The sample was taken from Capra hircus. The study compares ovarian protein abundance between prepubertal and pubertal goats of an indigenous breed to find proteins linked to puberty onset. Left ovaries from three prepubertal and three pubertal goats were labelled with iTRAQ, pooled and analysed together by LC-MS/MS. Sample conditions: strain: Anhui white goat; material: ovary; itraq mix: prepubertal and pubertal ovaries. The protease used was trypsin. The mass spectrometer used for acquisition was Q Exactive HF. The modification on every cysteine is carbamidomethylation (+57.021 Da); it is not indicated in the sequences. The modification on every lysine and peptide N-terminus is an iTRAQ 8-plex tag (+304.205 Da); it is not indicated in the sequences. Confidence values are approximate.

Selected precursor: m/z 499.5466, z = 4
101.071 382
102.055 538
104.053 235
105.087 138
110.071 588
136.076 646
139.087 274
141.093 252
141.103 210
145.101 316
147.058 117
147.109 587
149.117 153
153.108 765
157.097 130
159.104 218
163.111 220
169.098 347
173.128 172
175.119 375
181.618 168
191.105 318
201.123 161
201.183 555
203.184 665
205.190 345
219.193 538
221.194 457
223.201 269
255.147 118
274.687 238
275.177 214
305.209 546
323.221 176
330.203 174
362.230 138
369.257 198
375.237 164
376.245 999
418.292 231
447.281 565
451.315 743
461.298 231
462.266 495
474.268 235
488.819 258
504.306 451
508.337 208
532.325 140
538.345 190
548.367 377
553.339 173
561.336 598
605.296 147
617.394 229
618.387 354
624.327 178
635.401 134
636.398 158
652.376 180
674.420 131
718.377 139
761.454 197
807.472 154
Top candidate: AAPKEESIVSSLR
Match confidence: confident
Formula: C73[13C]14H151N23[15N]2O27 | Mass error: -2.4 ppm | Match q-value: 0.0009
Peak assignments: 102.06 imm(E); 175.12 y1; 305.21 intact tag; 375.24 y3; 376.25 b1; 447.28 b2; 462.27 y4; 488.82 b4++; 553.34 b5++; 561.34 y5; 652.38 b7-H2O++; 674.42 y6; 761.45 y7